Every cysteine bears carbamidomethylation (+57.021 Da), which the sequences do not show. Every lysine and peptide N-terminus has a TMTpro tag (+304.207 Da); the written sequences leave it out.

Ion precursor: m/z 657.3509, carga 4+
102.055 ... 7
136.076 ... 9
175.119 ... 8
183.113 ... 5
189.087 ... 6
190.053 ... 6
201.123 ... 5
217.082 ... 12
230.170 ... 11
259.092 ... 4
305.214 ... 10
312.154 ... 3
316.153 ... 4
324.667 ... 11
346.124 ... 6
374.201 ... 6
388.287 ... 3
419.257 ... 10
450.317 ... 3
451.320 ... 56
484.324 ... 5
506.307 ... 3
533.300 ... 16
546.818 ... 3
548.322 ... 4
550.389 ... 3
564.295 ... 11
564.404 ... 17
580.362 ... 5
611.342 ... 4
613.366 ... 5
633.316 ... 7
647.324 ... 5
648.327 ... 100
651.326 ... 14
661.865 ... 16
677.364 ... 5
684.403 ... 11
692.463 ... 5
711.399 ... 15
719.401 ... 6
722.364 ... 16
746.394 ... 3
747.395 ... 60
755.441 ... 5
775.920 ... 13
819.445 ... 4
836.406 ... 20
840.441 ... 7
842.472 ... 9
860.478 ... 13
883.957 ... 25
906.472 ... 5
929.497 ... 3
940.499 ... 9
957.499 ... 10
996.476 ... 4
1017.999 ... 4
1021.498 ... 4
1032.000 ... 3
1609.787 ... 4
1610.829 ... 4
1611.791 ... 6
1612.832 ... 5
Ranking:
- NNDVISEEVTERDEGALK (0.99)
Modifications: only the fixed ones | Elemental formula: C98[13C]14H186N26[15N]4O41 | Calculated mass: 2625.3743 Da | Cleavages seen: 15 of 17 | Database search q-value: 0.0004 | Measured neutral mass: 2625.374 Da | Order taken from the database: R12-E14
Identified fragments: 102.06: Imm-E; 183.11: internal-IS-18; 189.09: internal-SE-28; 201.12: internal-IS; 217.08: internal-SE; 259.09: internal-EE; 305.21: cleaved tag; 346.12: internal-SEE; 419.26: b1; 451.32: y1; 533.30: b2; 546.82: y7^2+; 564.40: y2; 611.34: y8^2+; 648.33: b3; 661.87: y9^2+; 692.46: y4; 711.40: y10^2+; 719.40: a4; 747.40: b4; 775.92: y11^2+; 840.44: y12^2+; 842.47: b5-18; 860.48: b5; 883.96: y13^2+; 929.50: b6-18; 940.50: y14^2+; 996.48: b15^2+; 1032.00: b16^2+
Likely interfering peptide: GSDSANLDSAAEIM[+15.9949]IR (3+, m/z 657.33): 175.12: y1; 548.32: y4; 564.30: b3; 651.33: b4; 677.36: y5; 722.36: b5; 836.41: b6; 906.47: y8; 1021.50: y9

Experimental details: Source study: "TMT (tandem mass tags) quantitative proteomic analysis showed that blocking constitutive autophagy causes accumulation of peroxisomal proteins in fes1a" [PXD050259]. Biological source: Arabidopsis thaliana. Sample conditions: material: seedlings; medium: MS solid medium. Enzymatic digestion was performed using trypsin. Acquired on Q Exactive HF with HCD.